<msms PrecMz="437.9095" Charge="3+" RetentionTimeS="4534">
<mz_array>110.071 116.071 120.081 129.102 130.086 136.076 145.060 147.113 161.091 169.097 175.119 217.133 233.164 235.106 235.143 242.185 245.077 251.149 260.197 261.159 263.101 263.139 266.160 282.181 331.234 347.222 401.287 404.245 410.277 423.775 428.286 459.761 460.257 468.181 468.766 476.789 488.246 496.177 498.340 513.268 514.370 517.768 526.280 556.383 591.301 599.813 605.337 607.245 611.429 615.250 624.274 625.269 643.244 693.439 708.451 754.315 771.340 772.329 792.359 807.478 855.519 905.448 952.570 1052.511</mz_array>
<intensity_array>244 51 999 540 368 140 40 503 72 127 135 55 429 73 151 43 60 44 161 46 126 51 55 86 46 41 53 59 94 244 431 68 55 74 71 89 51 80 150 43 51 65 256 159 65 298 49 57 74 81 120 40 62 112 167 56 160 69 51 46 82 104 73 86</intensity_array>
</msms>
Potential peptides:
1) LFDENHKPAIK: 99%
Formula: C60H94N16O17
Error: +6.4 ppm
Share of listed intensity explained: 68%
Bonds covered: 10 of 10
Species: Vibrio cholerae
Observed mass: 1310.707 Da
Stretches of unproven order: none
Explained peaks: 147.113 [y1]; 260.197 [y2]; 331.234 [y3]; 428.286 [y4]; 556.383 [y5]; 693.439 [y6]; 347.222 [y6 2+]; 807.478 [y7]; 404.245 [y7 2+]; 468.766 [y8 2+]; 526.280 [y9 2+]; 599.813 [y10 2+]; 261.159 [b2]; 1052.511 [b9]; 129.102 [y1-H2O]; 130.086 [y1-NH3]; 242.185 [y2-H2O]; 410.277 [y4-H2O]; 459.761 [y8-H2O 2+]; 460.257 [y8-NH3 2+]; 517.768 [y9-NH3 2+]; 591.301 [y10-NH3 2+]; 233.164 [a2]; 169.097 [int. PA]; 235.106 [int. FD-CO]; 245.077 [int. DE]; 263.101 [int. FD]; 266.160 [int. HK]; 282.181 [int. PAI]; 496.177 [int. DENH]; 110.071 [H immonium]; 120.081 [F immonium]

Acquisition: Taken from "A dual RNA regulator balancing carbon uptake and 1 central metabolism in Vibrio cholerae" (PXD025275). The sample material stems from Vibrio cholerae O1 biovar El Tor str. N16961. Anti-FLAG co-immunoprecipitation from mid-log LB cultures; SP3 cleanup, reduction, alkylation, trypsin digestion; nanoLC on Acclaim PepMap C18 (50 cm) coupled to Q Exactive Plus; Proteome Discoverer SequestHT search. Recorded for this sample: material: cell lysate immunoprecipitate; genotype: wild type with empty vector control; treatment: anti-FLAG pull-down; medium: LB; time: mid-log phase. The peptides come from proteins digested with trypsin. Precursors were fragmented using HCD; instrument: Q Exactive Plus.